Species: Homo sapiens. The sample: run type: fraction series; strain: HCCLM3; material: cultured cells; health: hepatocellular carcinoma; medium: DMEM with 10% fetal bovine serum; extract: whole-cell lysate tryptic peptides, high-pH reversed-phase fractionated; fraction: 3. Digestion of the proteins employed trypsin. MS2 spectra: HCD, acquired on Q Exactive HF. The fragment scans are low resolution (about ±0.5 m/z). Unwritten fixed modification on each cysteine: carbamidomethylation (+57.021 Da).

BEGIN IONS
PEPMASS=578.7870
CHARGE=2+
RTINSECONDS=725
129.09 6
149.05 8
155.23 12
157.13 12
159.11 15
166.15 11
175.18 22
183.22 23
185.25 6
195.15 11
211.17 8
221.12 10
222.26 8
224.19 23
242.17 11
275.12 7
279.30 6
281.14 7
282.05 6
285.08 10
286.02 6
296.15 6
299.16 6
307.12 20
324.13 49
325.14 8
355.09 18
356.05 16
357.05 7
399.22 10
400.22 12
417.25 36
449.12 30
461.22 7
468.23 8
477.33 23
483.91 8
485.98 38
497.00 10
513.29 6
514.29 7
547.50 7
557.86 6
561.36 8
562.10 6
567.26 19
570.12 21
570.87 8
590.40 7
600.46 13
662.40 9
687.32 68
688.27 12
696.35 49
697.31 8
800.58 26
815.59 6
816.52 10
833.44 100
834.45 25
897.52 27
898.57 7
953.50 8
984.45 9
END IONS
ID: ATSPISSNSHR - confident
Modified residues: none | Molecular formula: C46H77N17O18 | Error: -3.3 ppm | Share of listed intensity explained: 25% | Cleavages seen: 8 of 10 | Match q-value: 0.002 | From protein: Dual E2 ubiquitin-conjugating enzyme/E3 ubiquitin-protein ligase BIRC6 (BIRC6, Q9NR09) | Position in protein: 579-589 | Neutral mass: 1155.559 Da
Assigned peaks: {"687.32": "y6", "897.52": "y8", "800.58": "y7", "175.18": "y1", "570.12": "parent-18^2+", "600.46": "y5", "688.27": "y6 isotope", "155.23": "b2-18", "157.13": "y1-18", "242.17": "b3-18", "399.22": "y3", "984.45": "y9", "898.57": "y8 isotope", "513.29": "y4"}